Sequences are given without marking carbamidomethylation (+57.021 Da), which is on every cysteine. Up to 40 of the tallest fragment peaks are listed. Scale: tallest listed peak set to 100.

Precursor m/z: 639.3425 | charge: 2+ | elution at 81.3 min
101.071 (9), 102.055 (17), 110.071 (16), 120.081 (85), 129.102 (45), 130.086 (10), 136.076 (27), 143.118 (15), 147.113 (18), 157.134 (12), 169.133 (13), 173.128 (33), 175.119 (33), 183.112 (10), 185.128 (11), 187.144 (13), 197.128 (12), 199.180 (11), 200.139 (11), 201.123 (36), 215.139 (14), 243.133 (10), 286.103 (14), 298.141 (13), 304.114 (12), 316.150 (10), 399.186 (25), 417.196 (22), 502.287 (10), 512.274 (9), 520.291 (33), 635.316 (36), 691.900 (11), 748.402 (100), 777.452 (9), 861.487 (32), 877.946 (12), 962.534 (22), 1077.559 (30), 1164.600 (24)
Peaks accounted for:
175.12 → y(1) +R
520.29 → y(4) +TLM
635.32 → y(5) +D
748.40 → y(6) +I
861.49 → y(7) +I
962.53 → y(8) +T
1077.56 → y(9) +D
1164.60 → y(10) +S
201.12 → b(2) +LS
316.15 → b(3) +D
417.20 → b(4) +T
183.11 → b(2)-H2O
298.14 → b(3)-H2O
399.19 → b(4)-H2O
512.27 → b(5)-H2O
173.13 → a(2)
187.14 → internal TI-CO
197.13 → internal TI-H2O
215.14 → internal TI
286.10 → internal SDT-H2O
304.11 → internal SDT
Candidates:
- LSDTIIDTLMR (99%)
Modified residues: none
Formula: C54H96N14O19S
Monoisotopic mass: 1276.6697 Da
Precursor error: +0.6 ppm
Explained intensity: 60%
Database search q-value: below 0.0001
Protein's organism: Nasonia vitripennis
Observed mass: 1276.670 Da

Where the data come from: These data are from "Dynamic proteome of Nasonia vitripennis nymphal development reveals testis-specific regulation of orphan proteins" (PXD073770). The sample derives from Nasonia vitripennis. Digestion enzyme: trypsin. Instrument of acquisition: Q Exactive HF.